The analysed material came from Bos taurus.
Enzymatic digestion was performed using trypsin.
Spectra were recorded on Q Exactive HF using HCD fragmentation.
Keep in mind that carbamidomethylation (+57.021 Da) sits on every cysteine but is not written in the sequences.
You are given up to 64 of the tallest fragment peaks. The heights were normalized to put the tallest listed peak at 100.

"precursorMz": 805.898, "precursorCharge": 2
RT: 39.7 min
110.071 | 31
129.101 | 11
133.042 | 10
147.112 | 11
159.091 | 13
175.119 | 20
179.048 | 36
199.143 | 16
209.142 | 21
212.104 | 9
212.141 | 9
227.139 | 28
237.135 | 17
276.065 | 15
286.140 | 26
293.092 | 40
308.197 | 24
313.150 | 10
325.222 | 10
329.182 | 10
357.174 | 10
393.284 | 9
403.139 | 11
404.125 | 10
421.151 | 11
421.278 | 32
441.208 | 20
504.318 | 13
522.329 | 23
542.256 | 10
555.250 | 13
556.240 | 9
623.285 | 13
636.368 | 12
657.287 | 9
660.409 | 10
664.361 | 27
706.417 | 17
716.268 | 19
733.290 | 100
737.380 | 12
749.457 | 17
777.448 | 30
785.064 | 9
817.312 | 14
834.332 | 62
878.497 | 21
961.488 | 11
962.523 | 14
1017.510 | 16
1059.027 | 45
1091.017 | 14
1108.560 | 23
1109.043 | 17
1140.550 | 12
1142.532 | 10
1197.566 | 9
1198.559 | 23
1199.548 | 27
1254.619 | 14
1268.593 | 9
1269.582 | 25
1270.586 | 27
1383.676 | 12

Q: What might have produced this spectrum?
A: LGDAPPLITPGSAQNC (confidence 99%)

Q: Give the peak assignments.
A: 133.042 immonium C(cam), 179.048 y1, 276.065 y2-NH3, 286.140 b3, 293.092 y2, 308.197 int. PPL, 313.150 int. PGSA, 329.182 a4, 357.174 b4, 403.139 y3-H2O, 404.125 y3-NH3, 421.151 y3, 421.278 int. PPLI, 441.208 int. PGSAQ, 522.329 int. PPLIT, 555.250 int. PGSAQN, 636.368 a7, 664.361 b7, 716.268 y7-NH3, 733.290 y7, 749.457 a8, 777.448 b8, 817.312 y8-NH3, 834.332 y8, 878.497 b9, 1140.550 y11-NH3, 1254.619 y12